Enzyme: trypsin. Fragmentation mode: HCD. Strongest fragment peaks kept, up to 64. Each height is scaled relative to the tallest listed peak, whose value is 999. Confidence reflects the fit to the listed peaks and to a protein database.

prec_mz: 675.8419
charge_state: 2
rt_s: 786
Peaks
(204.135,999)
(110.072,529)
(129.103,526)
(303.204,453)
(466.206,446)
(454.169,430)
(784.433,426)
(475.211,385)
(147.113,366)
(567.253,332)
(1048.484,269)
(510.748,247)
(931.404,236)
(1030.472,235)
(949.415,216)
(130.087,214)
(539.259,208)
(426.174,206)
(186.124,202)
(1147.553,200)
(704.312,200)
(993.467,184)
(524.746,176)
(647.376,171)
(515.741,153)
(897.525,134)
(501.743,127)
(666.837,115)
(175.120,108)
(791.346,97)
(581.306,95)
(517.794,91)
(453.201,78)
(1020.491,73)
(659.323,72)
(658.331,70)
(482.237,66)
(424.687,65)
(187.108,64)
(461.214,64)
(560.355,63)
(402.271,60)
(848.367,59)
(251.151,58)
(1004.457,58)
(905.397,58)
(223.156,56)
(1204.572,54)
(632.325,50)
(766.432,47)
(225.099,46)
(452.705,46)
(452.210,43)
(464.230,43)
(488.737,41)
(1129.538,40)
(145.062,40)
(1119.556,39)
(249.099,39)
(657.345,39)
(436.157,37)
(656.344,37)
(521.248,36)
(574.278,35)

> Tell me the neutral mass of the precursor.
1349.669 Da. Working: subtract the proton mass 1.00728 from the m/z, then multiply by 2.

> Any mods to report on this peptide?
No, none.

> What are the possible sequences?
SGGDHIHSGTVVGK
Chance of being right: 99%

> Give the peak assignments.
110.072 imm. H, 129.103 y1-18, 130.087 y1-17, 145.062 b2, 147.113 y1, 186.124 y2-18, 187.108 y2-17, 204.135 y2, 223.156 internal-HI-28, 225.099 internal-HS, 251.151 internal-HI, 303.204 y3, 402.271 y4, 424.687 b9^2, 426.174 a5, 436.157 b5-18, 454.169 b5, 466.206 b10-18^2, 475.211 b10^2, 515.741 b11-18^2, 517.794 y10^2, 524.746 b11^2, 539.259 a6, 567.253 b6, 574.278 b12^2, 632.325 y13^2, 647.376 y7, 666.837 p-18^2, 704.312 b7, 784.433 y8, 791.346 b8, 848.367 b9, 897.525 y9, 931.404 b10-18, 949.415 b10, 1020.491 a11, 1030.472 b11-18, 1048.484 b11, 1119.556 a12, 1129.538 b12-18, 1147.553 b12, 1204.572 b13

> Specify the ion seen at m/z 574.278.
m/z 574.278 is due to b12^2, that is, the first 12 residues (SGGDHIHSGTVV), charge 2+.

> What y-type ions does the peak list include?
y1, y2, y3, y4, y7, y8, y9, y10 and y13.

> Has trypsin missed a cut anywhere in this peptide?
No.

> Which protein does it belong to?
Ribulose bisphosphate carboxylase large chain (rbcL, P11383), residues 321 to 334 (other genes whose proteins hold it: 5).